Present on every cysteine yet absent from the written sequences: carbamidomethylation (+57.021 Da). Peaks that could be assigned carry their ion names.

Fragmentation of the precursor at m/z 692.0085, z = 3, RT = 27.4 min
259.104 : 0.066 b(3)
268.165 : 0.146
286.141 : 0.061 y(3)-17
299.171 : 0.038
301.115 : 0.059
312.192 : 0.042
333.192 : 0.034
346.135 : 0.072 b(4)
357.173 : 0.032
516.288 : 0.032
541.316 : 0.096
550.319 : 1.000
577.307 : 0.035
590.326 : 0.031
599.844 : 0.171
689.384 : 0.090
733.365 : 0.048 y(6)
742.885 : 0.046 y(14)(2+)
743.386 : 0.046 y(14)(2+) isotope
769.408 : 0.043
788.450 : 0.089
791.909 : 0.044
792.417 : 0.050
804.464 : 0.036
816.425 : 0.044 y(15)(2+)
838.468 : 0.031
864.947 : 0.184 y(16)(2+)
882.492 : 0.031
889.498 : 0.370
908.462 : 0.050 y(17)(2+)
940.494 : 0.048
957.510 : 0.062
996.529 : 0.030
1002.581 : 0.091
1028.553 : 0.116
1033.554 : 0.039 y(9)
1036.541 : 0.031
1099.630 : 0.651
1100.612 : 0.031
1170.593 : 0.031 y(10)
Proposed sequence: SGNSPFAATAHATKPWFGVQ (90%)
Modifications: none | Formula: C95H136N26O27 | Calculated mass: 2073.0068 Da | Error: -1.5 ppm | Explained intensity: 16% | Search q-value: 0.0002 | Organism: Myxococcus xanthus | Observed mass: 2073.004 Da | Specificity: one end was not made by the enzyme

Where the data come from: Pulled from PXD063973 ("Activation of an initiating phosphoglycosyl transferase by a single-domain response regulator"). organism=Myxococcus xanthus DK 1622. Sample details: strain: DK1622 background; material: cells. Cleavage enzyme: trypsin. The measurements used Orbitrap Exploris 480 as the mass spectrometer and HCD for fragmentation.